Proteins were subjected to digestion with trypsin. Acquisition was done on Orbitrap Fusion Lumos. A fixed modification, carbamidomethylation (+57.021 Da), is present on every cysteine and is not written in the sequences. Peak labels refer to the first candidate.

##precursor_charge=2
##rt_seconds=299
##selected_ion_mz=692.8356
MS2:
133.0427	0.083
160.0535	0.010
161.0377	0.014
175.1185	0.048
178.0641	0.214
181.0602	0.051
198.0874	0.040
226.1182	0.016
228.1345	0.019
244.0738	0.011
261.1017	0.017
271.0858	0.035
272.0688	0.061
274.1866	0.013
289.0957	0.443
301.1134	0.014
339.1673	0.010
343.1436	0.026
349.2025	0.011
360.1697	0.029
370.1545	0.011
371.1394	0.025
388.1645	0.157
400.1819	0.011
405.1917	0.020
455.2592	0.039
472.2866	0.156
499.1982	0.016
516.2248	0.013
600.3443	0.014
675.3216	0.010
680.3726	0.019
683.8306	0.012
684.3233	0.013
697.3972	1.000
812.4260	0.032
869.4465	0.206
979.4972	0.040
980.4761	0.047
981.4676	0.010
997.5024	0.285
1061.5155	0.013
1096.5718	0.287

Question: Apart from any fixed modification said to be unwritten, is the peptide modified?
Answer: Modifications to report: none.

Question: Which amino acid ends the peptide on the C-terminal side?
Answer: Arginine (R).

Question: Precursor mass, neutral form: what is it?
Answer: 1383.657 Da, i.e. (m/z − 1.00728) × 2.

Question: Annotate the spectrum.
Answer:
133.0427 → a1
175.1185 → y1
226.1182 → internal-PQ
228.1345 → internal-QV
261.1017 → a2
271.0858 → b2-H2O
272.0688 → b2-NH3
274.1866 → y2
289.0957 → b2
301.1134 → internal-QGD
349.2025 → y6++
360.1697 → a3
370.1545 → b3-H2O
371.1394 → b3-NH3
388.1645 → b3
400.1819 → internal-VQGD
455.2592 → y4-NH3
472.2866 → y4
499.1982 → b4-NH3
516.2248 → b4
600.3443 → y5
680.3726 → y6-NH3
683.8306 → precursor-H2O++
684.3233 → precursor-NH3++
697.3972 → y6
812.4260 → y7
869.4465 → y8
979.4972 → y9-H2O
980.4761 → y9-NH3
997.5024 → y9
1096.5718 → y10

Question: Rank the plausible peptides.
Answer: CQVQGDPQPTVR (0.99)

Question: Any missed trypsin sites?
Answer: Zero missed sites.

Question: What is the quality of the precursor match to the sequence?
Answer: Compared with the calculated m/z (692.8355), the error amounts to +0.1 ppm.